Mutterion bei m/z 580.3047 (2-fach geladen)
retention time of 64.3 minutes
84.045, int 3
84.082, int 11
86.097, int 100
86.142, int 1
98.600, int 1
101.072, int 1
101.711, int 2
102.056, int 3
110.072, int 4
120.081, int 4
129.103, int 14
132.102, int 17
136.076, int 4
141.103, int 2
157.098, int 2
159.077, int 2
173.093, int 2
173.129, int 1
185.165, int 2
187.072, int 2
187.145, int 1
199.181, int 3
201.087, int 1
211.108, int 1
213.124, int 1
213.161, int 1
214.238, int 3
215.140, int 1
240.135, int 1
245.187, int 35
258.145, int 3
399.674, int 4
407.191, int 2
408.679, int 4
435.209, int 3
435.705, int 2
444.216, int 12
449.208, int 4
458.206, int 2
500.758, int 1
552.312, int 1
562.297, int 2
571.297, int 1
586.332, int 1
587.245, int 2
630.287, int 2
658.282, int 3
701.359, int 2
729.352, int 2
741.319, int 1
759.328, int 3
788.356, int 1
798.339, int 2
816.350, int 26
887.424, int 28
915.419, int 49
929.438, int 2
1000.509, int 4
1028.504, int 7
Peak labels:
132.102	y1
245.187	y2
187.072	b2
458.206	b4
587.245	b5
658.282	b6
759.328	b7
816.350	b8
408.679	b8^2+
915.419	b9
1028.504	b10
741.319	b7-H2O
798.339	b8-H2O
399.674	b8-H2O^2+
449.208	b9-H2O^2+
159.077	a2
630.287	a6
788.356	a8
887.424	a9
1000.509	a10
571.297	parent-H2O^2+
129.103	GV-CO internal
157.098	GV internal
173.093	AT internal
185.165	VL-CO internal
201.087	EA internal
213.161	VL internal
240.135	TGV-H2O internal
258.145	TGV internal
84.045	immonium E-H2O
86.097	immonium L/I
102.056	immonium E
Best hit: GEDREATGVLL
Probability correct: 0.99
Chemical formula: C48H82N14O19
Calculated monoisotopic mass: 1158.5881 Da
Error: +5.8 ppm
Matched intensity: 82%
From protein: Transcription elongation factor SPT5 (SUPT5H, O00267)
Observed mass: 1158.595 Da
Order taken from the database: G1-E2, D3-R4

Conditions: Sampled organism(s): Homo sapiens. Experimental condition: strain: HAP1; material: cultured cells; extract: HLA class I immunopeptides (W6/32 immunoprecipitation). Take into account that no protease digestion was applied to these peptides. Mass spectrometer: Q Exactive HF. Fragmentation method: HCD.